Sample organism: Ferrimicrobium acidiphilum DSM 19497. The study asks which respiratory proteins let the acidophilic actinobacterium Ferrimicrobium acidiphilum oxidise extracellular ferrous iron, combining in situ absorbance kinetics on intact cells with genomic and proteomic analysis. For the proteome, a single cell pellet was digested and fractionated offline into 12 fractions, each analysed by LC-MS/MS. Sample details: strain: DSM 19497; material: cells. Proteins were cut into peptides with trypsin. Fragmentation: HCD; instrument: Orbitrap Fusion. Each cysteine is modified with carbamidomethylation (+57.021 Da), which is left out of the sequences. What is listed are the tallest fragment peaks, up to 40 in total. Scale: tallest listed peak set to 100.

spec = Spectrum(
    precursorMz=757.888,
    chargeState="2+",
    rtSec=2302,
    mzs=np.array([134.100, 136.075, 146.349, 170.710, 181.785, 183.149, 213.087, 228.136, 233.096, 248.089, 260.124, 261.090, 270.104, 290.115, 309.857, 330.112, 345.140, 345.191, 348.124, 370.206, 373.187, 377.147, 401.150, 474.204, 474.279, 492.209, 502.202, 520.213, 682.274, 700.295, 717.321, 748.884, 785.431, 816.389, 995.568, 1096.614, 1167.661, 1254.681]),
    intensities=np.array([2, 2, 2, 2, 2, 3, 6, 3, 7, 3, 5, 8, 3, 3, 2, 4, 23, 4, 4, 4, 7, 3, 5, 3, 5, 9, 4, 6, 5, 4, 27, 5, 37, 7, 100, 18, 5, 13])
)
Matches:
#1 MESATPIPVDLWR: 0.99
Mods: none
Formula: C68H107N17O20S
Monoisotopic mass: 1513.7599 Da
Matched intensity: 66%
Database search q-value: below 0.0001
Protein match: Acyl-CoA dehydrogenase (acdA1, A0A0D8FY89)
Neutral mass: 1513.761 Da
Termini: one end was not made by the enzyme
Order not shown by the fragments: M1-E2, P6-I7, P8-D10, L11-R13
Fragment annotation:
m/z 474.279: y3
m/z 785.431: y6
m/z 995.568: y8
m/z 1096.614: y9
m/z 1167.661: y10
m/z 1254.681: y11
m/z 261.090: b2
m/z 348.124: b3
m/z 520.213: b5
m/z 330.112: b3-H2O
m/z 401.150: b4-H2O
m/z 502.202: b5-H2O
m/z 233.096: a2
m/z 492.209: a5
m/z 748.884: precursor-H2O²⁺
m/z 260.124: SAT internal